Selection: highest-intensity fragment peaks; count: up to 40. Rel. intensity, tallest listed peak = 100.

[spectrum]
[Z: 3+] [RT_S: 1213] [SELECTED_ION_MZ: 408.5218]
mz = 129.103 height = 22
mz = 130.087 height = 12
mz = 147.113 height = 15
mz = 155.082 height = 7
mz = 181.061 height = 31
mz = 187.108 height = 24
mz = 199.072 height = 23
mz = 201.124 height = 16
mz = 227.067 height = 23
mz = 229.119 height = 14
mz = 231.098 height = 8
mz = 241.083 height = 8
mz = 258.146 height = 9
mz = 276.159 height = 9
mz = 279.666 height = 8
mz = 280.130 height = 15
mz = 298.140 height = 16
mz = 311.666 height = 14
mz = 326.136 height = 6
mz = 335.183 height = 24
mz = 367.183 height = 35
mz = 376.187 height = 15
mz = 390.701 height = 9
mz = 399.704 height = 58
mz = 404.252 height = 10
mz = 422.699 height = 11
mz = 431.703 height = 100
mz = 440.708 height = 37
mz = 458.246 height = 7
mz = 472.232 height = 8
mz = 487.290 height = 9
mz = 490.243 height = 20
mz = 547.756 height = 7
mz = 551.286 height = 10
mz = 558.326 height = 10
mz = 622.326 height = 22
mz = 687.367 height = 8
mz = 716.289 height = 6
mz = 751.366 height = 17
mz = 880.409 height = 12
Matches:
1. EDVEEAM(+15.99)KEK	99%
Formula: C49H82N12O22S; Monoisotopic mass: 1222.5387 Da; Matched intensity: 65%; Cleavages seen: 9 of 9; Protein: Coiled-coil domain-containing protein 83 (CCDC83, Q8IWF9); Species: Homo sapiens; Precursor neutral mass: 1222.544 Da; Order taken from the database: none
Fragment annotation:
431.703,y7-H2O++
440.708,y7++
367.183,y6-H2O++
227.067,b2-H2O
129.103,y1-H2O
622.326,y5
490.243,y8++
751.366,y6
201.124,VE-CO internal
147.113,y1
376.187,y6++
311.666,y5++
229.119,VE internal
880.409,y7
130.087,y1-NH3
404.252,y3
558.326,y5-CH4SO
551.286,y4
258.146,y2-H2O
487.290,y4-CH4SO
276.159,y2
279.666,y5-CH4SO++
687.367,y6-CH4SO
547.756,y9++
458.246,y8-CH4SO++
326.136,b3-H2O

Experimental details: The material is from Homo sapiens. The protease here was trypsin. Fragmented by HCD.